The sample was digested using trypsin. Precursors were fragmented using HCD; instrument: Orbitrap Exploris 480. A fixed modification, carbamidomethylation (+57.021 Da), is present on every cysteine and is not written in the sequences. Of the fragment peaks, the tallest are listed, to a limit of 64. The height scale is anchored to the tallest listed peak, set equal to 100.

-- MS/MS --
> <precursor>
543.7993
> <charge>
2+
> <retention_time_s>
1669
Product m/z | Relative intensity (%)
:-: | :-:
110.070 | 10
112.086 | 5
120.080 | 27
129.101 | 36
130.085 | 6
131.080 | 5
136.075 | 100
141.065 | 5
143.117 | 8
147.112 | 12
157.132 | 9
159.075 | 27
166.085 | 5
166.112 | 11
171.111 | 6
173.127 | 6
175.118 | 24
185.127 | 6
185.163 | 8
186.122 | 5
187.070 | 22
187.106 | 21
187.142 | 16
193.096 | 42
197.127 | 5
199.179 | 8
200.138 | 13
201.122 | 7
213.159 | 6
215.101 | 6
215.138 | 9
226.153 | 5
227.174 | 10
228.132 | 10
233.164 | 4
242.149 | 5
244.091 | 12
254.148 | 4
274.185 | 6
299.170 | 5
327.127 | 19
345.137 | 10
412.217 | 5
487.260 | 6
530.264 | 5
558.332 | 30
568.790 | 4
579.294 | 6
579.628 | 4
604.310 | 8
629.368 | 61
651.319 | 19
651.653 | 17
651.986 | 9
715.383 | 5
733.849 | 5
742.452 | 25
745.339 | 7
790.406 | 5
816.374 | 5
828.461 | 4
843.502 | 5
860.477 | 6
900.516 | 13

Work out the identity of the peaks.
175.118 -> y1 +R; 274.185 -> y2 +V; 558.332 -> y5 +GLN; 629.368 -> y6 +A; 742.452 -> y7 +I; 843.502 -> y8 +T; 900.516 -> y9 +G; 187.070 -> b2 +DA; 244.091 -> b3 +G; 345.137 -> b4 +T; 327.127 -> b4-H2O; 159.075 -> a2; 242.149 -> internal IAG; 112.086 -> immonium R-NH3

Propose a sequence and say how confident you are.
DAGTIAGLNVR
How sure: 0.99

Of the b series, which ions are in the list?
b2, b3 and b4.